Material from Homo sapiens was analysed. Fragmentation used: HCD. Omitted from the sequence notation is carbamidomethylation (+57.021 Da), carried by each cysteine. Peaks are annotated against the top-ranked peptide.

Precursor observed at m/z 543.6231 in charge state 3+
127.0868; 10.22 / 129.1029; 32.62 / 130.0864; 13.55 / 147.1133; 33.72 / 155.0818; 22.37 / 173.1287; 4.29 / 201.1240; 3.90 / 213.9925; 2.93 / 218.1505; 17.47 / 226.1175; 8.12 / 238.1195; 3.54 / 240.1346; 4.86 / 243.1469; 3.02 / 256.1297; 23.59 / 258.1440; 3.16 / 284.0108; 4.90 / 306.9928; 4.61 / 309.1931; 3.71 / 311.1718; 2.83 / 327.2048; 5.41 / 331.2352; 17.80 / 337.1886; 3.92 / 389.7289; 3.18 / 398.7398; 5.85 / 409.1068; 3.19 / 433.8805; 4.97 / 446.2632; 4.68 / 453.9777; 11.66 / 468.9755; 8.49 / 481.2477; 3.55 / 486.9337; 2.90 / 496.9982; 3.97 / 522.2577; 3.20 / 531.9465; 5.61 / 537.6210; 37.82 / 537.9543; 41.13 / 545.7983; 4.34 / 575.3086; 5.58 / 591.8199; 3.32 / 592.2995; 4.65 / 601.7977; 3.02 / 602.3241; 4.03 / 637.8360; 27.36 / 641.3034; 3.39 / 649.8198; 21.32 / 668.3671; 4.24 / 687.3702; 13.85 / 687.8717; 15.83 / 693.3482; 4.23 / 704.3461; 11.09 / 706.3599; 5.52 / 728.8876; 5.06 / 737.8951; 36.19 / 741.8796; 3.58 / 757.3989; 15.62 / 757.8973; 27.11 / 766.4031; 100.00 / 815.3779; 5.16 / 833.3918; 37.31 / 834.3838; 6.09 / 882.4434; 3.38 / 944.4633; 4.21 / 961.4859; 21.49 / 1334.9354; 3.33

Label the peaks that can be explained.
y1: 147.1133
y2: 218.1505
y3: 331.2352
y4: 446.2632
y5: 575.3086
y6: 704.3461
y7: 833.3918
y8: 961.4859
y8 2+: 481.2477
y10 2+: 602.3241
y11 2+: 637.8360
y12 2+: 687.3702
y13 2+: 737.8951
y14 2+: 766.4031
b2: 155.0818
b3: 256.1297
b7: 668.3671
b8 2+: 398.7398
b11 2+: 592.2995
b12 2+: 649.8198
b13 2+: 706.3599
b14 2+: 741.8796
y1-H2O: 129.1029
y1-NH3: 130.0864
y2-NH3: 201.1240
y7-H2O: 815.3779
y8-NH3: 944.4633
y13-H2O 2+: 728.8876
y14-H2O 2+: 757.3989
y14-NH3 2+: 757.8973
b3-H2O: 238.1195
b4-H2O: 337.1886
b8-H2O 2+: 389.7289
b12-NH3 2+: 641.3034
a2: 127.0868
prec-H2O 3+: 537.6210
prec-NH3 3+: 537.9543
internal-KE-H2O: 240.1346
internal-NK: 243.1469
internal-KE: 258.1440
y12 2+ isotope: 687.8717

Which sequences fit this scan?
  PGTVANKKEEEDLAK (99%)